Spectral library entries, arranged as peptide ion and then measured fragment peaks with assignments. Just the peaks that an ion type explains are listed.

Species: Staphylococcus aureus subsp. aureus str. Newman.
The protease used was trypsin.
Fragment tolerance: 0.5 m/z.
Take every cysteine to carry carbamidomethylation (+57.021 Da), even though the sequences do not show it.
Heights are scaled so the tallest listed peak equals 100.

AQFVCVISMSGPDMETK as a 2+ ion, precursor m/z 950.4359
1753.87 | 7% (b16)
1700.92 | 10% (y15)
1652.84 | 8% (b15)
1553.72 | 6% (y14)
1523.65 | 6% (b14)
1454.74 | 34% (y13)
1436.83 | 4% (y13-H2O)
1294.71 | 8% (y12)
1249.77 | 7% (a12)
1195.64 | 58% (y11)
1162.71 | 6% (b11-H2O)
1123.62 | 23% (b10)
1082.53 | 100% (y10)
1064.54 | 8% (y10-H2O)
1036.55 | 18% (b9)
1018.56 | 11% (b9-H2O)
995.46 | 32% (y9)
905.60 | 15% (b8)
887.44 | 10% (b8-H2O)
864.40 | 77% (y8)
818.47 | 20% (b7)
777.36 | 75% (y7)
720.35 | 31% (y6)
705.48 | 10% (b6)
Confidence: 0.99

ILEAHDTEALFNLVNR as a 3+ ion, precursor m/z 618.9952
1354.79 | 2% (b12)
1240.74 | 3% (b11)
1094.69 | 8% (b10 M+1)
1093.68 | 23% (b10)
981.62 | 9% (b9 M+1)
980.68 | 38% (b9)
910.66 | 2% (b8 M+1)
909.55 | 7% (b8)
875.62 | 4% (y7)
841.24 | 9% (b15++)
815.13 | 10% (y14++)
783.96 | 13% (b14++)
763.48 | 15% (y6 M+1)
762.53 | 41% (y6)
745.53 | 22% (y6-NH3)
734.66 | 100% (b13++)
725.75 | 10% (b13-H2O++ or b13-NH3++)
678.10 | 43% (b12++)
599.29 | 6% (y5-NH3 M+1)
598.38 | 25% (y5-NH3)
597.45 | 7% (y5-H2O)
564.35 | 21% (b5)
547.45 | 43% (b10++)
502.39 | 6% (y4 M+1)
501.38 | 31% (y4)
490.89 | 36% (b9++)
473.88 | 5% (y8++)
455.37 | 3% (b8++)
438.38 | 3% (y7++)
389.35 | 8% (y3 M+1)
388.27 | 46% (y3)
381.78 | 13% (y6++ or b7-H2O++)
371.31 | 4% (y3-NH3)
289.22 | 10% (y2)
272.19 | 3% (y2-NH3)
251.12 | 2% (y4++)
Confidence: 0.99

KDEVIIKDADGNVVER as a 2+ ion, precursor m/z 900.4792
1427.91 | 8% (y13)
1397.74 | 5% (b13)
1329.86 | 6% (y12 M+1)
1328.86 | 35% (y12)
1216.67 | 13% (y11 M+1)
1215.73 | 76% (y11)
1128.65 | 5% (b10 M+1)
1127.59 | 52% (b10)
1109.58 | 6% (b10-H2O)
1103.65 | 9% (y10 M+1)
1102.63 | 100% (y10)
1012.62 | 10% (b9)
975.57 | 6% (y9 M+1)
974.49 | 89% (y9)
941.50 | 17% (b8)
924.41 | 4% (b8-H2O M+1)
923.57 | 12% (b8-H2O)
891.48 | 16% (prec-H2O++)
859.49 | 58% (y8)
836.55 | 26% (y15++)
826.41 | 15% (b7)
788.46 | 17% (y7)
778.98 | 45% (y14++)
771.53 | 7% (y7-NH3)
714.53 | 8% (y13++)
699.48 | 5% (b6 M+1)
698.42 | 47% (b6)
680.52 | 6% (b6-H2O)
674.31 | 5% (y6 M+1)
673.39 | 82% (y6)
670.49 | 8% (a6)
664.98 | 4% (y12++)
608.40 | 8% (y11++)
585.37 | 19% (b5)
567.40 | 5% (b5-H2O)
557.34 | 14% (a5)
502.32 | 6% (y4)
472.37 | 8% (b4)
454.21 | 8% (b4-H2O)
403.27 | 6% (y3)
Confidence: 0.99

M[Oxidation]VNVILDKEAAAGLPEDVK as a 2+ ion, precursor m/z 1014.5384
1783.07 | 41% (b17)
1570.12 | 7% (y15 M+1)
1568.99 | 38% (y15)
1455.85 | 50% (y14)
1442.97 | 12% (b14 M+1)
1441.95 | 64% (b14)
1343.77 | 9% (y13 M+1)
1342.74 | 44% (y13)
1271.78 | 24% (b12)
1227.75 | 64% (y12)
1200.85 | 21% (b11)
1129.62 | 17% (b10)
1099.72 | 39% (y11)
1081.74 | 14% (y11-H2O)
1058.59 | 9% (b9)
970.55 | 37% (y10)
899.59 | 35% (y9)
891.57 | 28% (y17++)
828.51 | 46% (y8)
801.49 | 9% (b7)
785.09 | 17% (y15++)
758.49 | 8% (y7 M+1)
757.47 | 33% (y7)
700.35 | 11% (y6)
588.20 | 7% (y5 M+1)
587.33 | 100% (y5)
573.32 | 13% (b5)
460.31 | 18% (b4)
Confidence: 0.99

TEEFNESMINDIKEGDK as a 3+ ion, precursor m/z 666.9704
949.65 | 4% (y16++)
885.23 | 100% (y15++)
876.23 | 14% (y15-H2O++)
820.70 | 35% (y14++)
747.13 | 12% (y13++)
689.78 | 3% (y12++)
655.87 | 3% (b11++)
625.63 | 8% (y11++)
360.22 | 3% (b3)
231.10 | 4% (b2)
203.13 | 2% (a2)
Confidence: 0.99